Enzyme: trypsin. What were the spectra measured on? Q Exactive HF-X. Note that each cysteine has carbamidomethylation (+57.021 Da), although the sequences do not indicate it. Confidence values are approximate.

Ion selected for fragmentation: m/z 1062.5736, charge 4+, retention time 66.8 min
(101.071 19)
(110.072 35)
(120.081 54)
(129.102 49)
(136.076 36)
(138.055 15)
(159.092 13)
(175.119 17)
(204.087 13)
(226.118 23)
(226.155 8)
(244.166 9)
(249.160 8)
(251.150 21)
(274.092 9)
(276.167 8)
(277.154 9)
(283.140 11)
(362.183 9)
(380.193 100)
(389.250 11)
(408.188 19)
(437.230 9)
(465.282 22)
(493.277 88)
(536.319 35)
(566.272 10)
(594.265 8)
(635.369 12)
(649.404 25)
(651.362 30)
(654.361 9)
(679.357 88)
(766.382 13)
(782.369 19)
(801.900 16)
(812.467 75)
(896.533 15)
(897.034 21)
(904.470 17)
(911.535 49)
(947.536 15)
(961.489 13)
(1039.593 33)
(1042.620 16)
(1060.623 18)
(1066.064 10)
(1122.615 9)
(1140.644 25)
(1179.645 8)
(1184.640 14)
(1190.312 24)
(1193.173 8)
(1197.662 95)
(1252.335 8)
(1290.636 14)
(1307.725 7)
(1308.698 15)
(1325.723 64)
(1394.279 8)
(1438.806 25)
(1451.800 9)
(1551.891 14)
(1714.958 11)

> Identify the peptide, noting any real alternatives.
IEHLWPQGPSTVDAAFLWDKKLYLIQGTQVYIFLTR
P(correct): 99%

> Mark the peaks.
  175.119 y1
  276.167 y2
  389.250 y3
  536.319 y4
  649.404 y5
  812.467 y6
  911.535 y7
  1039.593 y8
  1140.644 y9
  1197.662 y10
  1325.723 y11
  1438.806 y12
  1551.891 y13
  1714.958 y14
  1042.620 y17^2+
  1193.173 y19^2+
  1394.279 y23^2+
  1451.800 y24^2+
  1190.312 y31^3+
  1252.335 y32^3+
  380.193 b3
  493.277 b4
  679.357 b5
  904.470 b7
  961.489 b8
  766.382 b14^2+
  801.900 b15^2+
  1179.645 y10-18
  1308.698 y11-17
  654.361 y11-18^2+
  362.183 b3-18
  465.282 a4
  651.362 a5
  226.118 int PQ
  249.160 int LY-28
  251.150 int HL
  277.154 int LY
  283.140 int PQG
  437.230 int HLW
  566.272 int EHLW
  101.071 Imm-Q
  110.072 Imm-H
  120.081 Imm-F
  136.076 Imm-Y
  159.092 Imm-W

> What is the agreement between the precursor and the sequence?
The theoretical m/z is 1062.5728, which gives an error of +0.8 ppm.

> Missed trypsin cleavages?
The missed-cleavage count is 2, with no cut after K20 and K21.